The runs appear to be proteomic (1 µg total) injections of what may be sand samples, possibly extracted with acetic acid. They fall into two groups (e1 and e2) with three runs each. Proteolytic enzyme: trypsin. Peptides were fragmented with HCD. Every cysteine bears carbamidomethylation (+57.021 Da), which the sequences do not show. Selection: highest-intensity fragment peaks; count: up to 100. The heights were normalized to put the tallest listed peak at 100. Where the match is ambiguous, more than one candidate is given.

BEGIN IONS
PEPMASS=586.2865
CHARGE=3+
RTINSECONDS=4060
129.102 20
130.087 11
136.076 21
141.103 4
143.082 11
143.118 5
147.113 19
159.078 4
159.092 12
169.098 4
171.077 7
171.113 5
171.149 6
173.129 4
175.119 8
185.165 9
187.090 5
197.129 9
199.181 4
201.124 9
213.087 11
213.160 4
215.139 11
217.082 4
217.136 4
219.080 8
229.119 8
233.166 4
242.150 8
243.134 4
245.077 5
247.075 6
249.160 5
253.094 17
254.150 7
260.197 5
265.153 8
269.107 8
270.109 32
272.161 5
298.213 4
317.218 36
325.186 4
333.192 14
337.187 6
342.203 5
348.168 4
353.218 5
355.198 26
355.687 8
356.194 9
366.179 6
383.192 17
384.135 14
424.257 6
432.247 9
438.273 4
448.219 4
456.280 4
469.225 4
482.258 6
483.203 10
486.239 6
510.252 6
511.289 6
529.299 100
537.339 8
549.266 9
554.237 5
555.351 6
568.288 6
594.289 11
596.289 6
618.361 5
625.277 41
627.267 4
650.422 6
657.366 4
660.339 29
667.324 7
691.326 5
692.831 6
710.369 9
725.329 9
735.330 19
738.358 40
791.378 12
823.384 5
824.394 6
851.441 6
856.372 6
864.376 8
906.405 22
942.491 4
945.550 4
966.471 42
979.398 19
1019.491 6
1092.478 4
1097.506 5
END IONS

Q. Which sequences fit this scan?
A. AAVMHDILDMMPDGIK, firm

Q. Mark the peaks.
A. 129.102: y(1)-H2O; 130.087: y(1)-NH3; 143.082: b(2); 143.118: internal AV-CO; 147.113: y(1); 171.113: internal AV; 201.124: internal DI-CO; 213.087: internal PD; 219.080: internal DM-CO; 229.119: internal DI; 242.150: b(3); 247.075: internal DM; 253.094: internal HD; 260.197: y(2); 265.153: y(5)++; 269.107: internal MH; 270.109: internal PDG; 317.218: y(3); 342.203: internal DIL; 366.179: internal HDI; 383.192: internal PDGI; 384.135: internal MHD; 432.247: y(4); 482.258: a(5); 483.203: internal VMHD; 510.252: b(5); 511.289: y(5)-H2O; 529.299: y(5); 625.277: b(6); 660.339: y(6); 692.831: y(12)++; 710.369: a(7); 738.358: b(7); 791.378: y(7); 851.441: b(8); 906.405: y(8); 966.471: b(9); 1019.491: y(9); 1097.506: b(10)

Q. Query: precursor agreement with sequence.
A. The mass error is +1.1 ppm, as the calculated m/z is 586.2859.